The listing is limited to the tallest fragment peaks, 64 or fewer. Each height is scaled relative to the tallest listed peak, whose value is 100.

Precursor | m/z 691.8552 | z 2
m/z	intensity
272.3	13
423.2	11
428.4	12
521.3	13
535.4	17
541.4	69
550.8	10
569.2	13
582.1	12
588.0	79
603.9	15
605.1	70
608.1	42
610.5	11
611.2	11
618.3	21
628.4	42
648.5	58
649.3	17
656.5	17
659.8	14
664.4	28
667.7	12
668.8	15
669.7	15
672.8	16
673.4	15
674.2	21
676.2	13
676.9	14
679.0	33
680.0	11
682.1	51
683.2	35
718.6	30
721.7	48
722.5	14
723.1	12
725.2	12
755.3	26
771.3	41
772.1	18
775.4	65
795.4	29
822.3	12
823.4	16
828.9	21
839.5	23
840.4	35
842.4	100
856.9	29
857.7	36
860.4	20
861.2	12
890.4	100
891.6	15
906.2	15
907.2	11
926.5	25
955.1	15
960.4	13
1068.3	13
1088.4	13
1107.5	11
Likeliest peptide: ADKLLSFGQFQE - fairly confident
Chemical formula: C63H95N15O20 | Monoisotopic mass: 1381.6878 Da | Error: +5.8 ppm | Intensity explained: 23% | Bond coverage: 7 of 11 | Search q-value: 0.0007 | Precursor neutral mass: 1381.696 Da | Residues the ladder does not order: D2-L4, G8-Q9, Q11-E12
Peaks accounted for:
272.3	13	n/a
423.2	11	y3+
428.4	12	b4+
521.3	13	n/a
535.4	17	n/a
541.4	69	b5+
550.8	10	n/a
569.2	13	n/a
582.1	12	n/a
588.0	79	n/a
603.9	15	n/a
605.1	70	n/a
608.1	42	n/a
610.5	11	n/a
611.2	11	b6-NH3+
618.3	21	n/a
628.4	42	b6+
648.5	58	n/a
649.3	17	n/a
656.5	17	y11++
659.8	14	n/a
664.4	28	n/a
667.7	12	n/a
668.8	15	n/a
669.7	15	n/a
672.8	16	n/a
673.4	15	n/a
674.2	21	n/a
676.2	13	n/a
676.9	14	n/a
679.0	33	n/a
680.0	11	n/a
682.1	51	n/a
683.2	35	n/a
718.6	30	n/a
721.7	48	n/a
722.5	14	n/a
723.1	12	n/a
725.2	12	n/a
755.3	26	y6+
771.3	41	n/a
772.1	18	n/a
775.4	65	b7+
795.4	29	n/a
822.3	12	n/a
823.4	16	n/a
828.9	21	n/a
839.5	23	n/a
840.4	35	n/a
842.4	100	y7+
856.9	29	n/a
857.7	36	n/a
860.4	20	n/a
861.2	12	n/a
890.4	100	n/a
891.6	15	n/a
906.2	15	n/a
907.2	11	n/a
926.5	25	n/a
955.1	15	n/a
960.4	13	b9+
1068.3	13	n/a
1088.4	13	n/a
1107.5	11	b10+

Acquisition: The study covers Bathymodiolus thermophilus and Bathymodiolus azoricus. Sample conditions: material: gill tissue. The protein sample was treated with trypsin for digestion. Fragment m/z values are accurate only to about 0.5.